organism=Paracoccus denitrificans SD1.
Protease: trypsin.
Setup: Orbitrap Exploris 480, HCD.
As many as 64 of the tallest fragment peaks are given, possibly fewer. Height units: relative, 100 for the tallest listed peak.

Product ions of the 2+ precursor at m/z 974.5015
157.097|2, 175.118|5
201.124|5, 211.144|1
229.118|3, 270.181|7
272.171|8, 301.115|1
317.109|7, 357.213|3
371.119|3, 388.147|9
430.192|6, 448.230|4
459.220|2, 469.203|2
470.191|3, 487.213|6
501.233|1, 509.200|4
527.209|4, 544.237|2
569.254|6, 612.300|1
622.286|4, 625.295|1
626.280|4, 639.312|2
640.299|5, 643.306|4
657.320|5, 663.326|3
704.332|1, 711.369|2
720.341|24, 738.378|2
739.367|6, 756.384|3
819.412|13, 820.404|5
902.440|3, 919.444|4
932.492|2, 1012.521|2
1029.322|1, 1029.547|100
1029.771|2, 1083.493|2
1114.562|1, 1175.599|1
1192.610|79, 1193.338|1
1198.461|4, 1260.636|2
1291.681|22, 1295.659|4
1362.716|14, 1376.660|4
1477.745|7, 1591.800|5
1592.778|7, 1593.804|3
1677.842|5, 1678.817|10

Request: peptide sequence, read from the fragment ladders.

Precursor at m/z 974.5015 and 2+, hence neutral mass 1946.988 Da.

Starting from water plus a proton (19.018), the y series reads from the C-terminus:
y1 175.118: +156.100 = R
y3 448.230: +273.112 = possibly S + W
y5 663.326: +215.096 = possibly N + T, or Q + S
y6 720.341: +57.015 = G
y7 819.412: +99.071 = V
y8 932.492: +113.080 = L/I
y9 1029.547: +97.055 = P
y10 1192.610: +163.063 = Y
y11 1291.681: +99.071 = V
y12 1362.716: +71.035 = A
y13 1477.745: +115.029 = D
y14 1591.800: +114.055 = N
y15 1678.817: +87.017 = S
Last y -> MH+ (whole peptide): 269.18 = possibly L/I + R

b series from the N-terminal end, starting value H+ (1.007):
b? 157.097: +156.090 = possibly R, or G + V
b? 270.181: +113.084 = L/I
b? 357.213: +87.032 = S
b? 657.320: +300.107 = possibly H + Y, or N + W
b? 756.384: +99.064 = V
b? 919.444: +163.060 = Y

These steps get as far as [156.090]LSNDAVYPLVG[215.096][273.112]R, leaving the gaps open. Leu and Ile weigh the same, so both are written L.

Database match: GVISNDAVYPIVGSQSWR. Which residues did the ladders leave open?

- GV: calculated 156.090, observed 156.090
- SQ: calculated 215.091, observed 215.096
- SW: calculated 273.111, observed 273.112
The whole peptide comes to 1946.985 Da, against 1946.988 measured.

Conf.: almost certain, 99%
Assignments: 157.10 (b2); 175.12 (y1); 201.12 (int(IS)); 211.14 (int(PI)); 270.18 (b3); 301.12 (int(NDA)); 317.11 (int(SND)); 357.21 (b4); 388.15 (int(SNDA)); 430.19 (int(ISND)); 448.23 (y3); 569.25 (b6-NH3); 639.31 (b7-H2O); 640.30 (b7-NH3); 657.32 (b7); 663.33 (y5); 720.34 (y6); 738.38 (b8-H2O); 739.37 (y13^2); 756.38 (b8); 819.41 (y7); 919.44 (b9); 932.49 (y8); 1012.52 (y9-NH3); 1029.55 (y9); 1192.61 (y10); 1291.68 (y11); 1362.72 (y12); 1477.75 (y13); 1591.80 (y14); 1678.82 (y15)